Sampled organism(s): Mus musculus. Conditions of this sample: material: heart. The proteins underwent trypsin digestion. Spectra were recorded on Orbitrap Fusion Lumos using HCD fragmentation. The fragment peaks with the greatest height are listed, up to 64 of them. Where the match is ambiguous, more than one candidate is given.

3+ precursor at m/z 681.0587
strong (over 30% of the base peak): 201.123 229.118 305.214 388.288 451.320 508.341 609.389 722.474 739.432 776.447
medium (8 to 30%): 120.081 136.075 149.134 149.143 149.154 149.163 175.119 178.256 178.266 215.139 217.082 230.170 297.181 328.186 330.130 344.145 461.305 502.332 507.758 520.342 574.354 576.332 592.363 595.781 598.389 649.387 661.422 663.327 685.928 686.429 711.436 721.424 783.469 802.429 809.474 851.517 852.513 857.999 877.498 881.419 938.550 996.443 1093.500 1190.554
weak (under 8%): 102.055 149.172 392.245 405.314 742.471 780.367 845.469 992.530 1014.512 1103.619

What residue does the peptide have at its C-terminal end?
Lysine [K].

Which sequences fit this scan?
DLVDDLK(tmtpro)SELTGK(tmtpro) [confident, 99%]

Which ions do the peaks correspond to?
* 102.055 = imm. E
* 201.123 = a2
* 215.139 = internal LT
* 217.082 = internal SE
* 229.118 = b2
* 305.214 = intact tag
* 328.186 = b3
* 330.130 = internal VDD
* 344.145 = internal DDL
* 451.320 = y1
* 502.332 = internal K(tmtpro)S-18
* 508.341 = y2
* 520.342 = internal K(tmtpro)S
* 592.363 = y3-17
* 609.389 = y3
* 649.387 = internal K(tmtpro)SE
* 661.422 = internal DLK(tmtpro)
* 685.928 = y7^2+
* 686.429 = y7^2+ 13C
* 722.474 = y4
* 742.471 = y8^2+
* 776.447 = internal DDLK(tmtpro)
* 851.517 = y5
* 938.550 = y6
* 1103.619 = b7

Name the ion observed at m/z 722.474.
The annotation at m/z 722.474 is y4, which stands for the last 4 residues (LTGK), charge 1+.

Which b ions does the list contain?
b2, b3 and b7.